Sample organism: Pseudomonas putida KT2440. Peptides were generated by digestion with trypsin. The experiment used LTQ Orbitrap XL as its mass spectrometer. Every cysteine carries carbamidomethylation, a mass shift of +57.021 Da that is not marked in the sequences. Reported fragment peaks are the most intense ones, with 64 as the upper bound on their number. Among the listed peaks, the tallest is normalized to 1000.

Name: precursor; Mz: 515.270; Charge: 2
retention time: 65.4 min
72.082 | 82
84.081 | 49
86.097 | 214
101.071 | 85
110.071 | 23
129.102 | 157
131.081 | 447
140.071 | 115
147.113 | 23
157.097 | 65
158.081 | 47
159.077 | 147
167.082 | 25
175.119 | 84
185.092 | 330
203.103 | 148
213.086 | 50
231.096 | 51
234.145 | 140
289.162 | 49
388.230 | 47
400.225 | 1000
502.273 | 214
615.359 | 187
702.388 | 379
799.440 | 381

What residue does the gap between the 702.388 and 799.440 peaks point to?
For a gap of 97.052, the match is proline (P), with residue mass 97.053.

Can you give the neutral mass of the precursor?
Mass (neutral) 1028.525 Da, computed as (m/z − 1.00728) × 2.

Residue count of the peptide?
9 amino acid residues.

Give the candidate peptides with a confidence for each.
- ETPSLNVNR (firm)

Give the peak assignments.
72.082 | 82 [imm(V)]
84.081 | 49 [?]
86.097 | 214 [imm(L/I)]
101.071 | 85 [?]
110.071 | 23 [?]
129.102 | 157 [?]
131.081 | 447 [?]
140.071 | 115 [?]
147.113 | 23 [?]
157.097 | 65 [internal PS-CO]
158.081 | 47 [?]
159.077 | 147 [?]
167.082 | 25 [internal PS-H2O]
175.119 | 84 [y1]
185.092 | 330 [internal PS]
203.103 | 148 [a2]
213.086 | 50 [b2-H2O]
231.096 | 51 [b2]
234.145 | 140 [?]
289.162 | 49 [y2]
388.230 | 47 [y3]
400.225 | 1000 [y7 2+]
502.273 | 214 [y4]
615.359 | 187 [y5]
702.388 | 379 [y6]
799.440 | 381 [y7]

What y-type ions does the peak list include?
y1, y2, y3, y4, y5, y6 and y7.

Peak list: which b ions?
b2.

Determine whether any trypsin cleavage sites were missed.
No.

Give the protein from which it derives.
N(4)-bis(aminopropyl)spermidine synthase C-terminal domain-containing protein (PP_5395, Q88BY9), residues 256 to 264.